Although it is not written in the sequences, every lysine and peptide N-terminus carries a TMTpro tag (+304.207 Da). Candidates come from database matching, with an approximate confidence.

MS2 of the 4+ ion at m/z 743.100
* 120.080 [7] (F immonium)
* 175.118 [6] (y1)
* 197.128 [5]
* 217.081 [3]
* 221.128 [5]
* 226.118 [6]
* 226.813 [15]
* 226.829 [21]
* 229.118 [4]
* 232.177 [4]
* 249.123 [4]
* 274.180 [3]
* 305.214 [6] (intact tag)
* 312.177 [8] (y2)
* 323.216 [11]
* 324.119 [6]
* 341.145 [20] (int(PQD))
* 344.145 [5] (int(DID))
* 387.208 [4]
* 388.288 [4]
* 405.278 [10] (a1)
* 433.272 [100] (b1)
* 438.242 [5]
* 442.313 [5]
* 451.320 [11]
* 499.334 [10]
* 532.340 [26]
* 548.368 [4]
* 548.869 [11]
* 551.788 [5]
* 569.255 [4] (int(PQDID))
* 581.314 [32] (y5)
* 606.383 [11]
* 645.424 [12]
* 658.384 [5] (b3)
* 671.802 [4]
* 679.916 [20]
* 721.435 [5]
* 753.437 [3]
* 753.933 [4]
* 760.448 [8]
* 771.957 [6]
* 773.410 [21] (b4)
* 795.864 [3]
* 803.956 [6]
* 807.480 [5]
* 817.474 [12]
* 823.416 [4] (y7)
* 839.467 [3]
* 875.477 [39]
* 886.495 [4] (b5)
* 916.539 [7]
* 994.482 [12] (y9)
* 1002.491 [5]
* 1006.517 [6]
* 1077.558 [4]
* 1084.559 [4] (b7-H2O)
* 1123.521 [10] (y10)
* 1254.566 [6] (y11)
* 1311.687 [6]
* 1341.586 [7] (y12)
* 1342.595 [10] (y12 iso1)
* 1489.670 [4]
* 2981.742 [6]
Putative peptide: QPQDIDTMFTFSMEGNNQPTAHR
Match confidence: 99%
Molecular formula: C120[13C]7H194N34[15N]2O42S2 | Theoretical neutral mass: 2968.3768 Da | Intensity explained: 45% | Bonds covered: 12 of 22 | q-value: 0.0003 | Observed mass: 2968.371 Da | Residues whose order the peaks leave open: P2-Q3, D6-F11, G15-N16, N17-Q18, P19-A21
Looks chimeric with: QVIDDMATDATM[Oxidation]FDVNKK [z=4] - 451.320 (y1), 532.340 (b2), 645.424 (b3), 760.448 (b4), 875.477 (b5), 1006.517 (b6), 1077.558 (b7)

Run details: Enzyme used for proteolysis: trypsin. Acquisition was done on Orbitrap Fusion Lumos.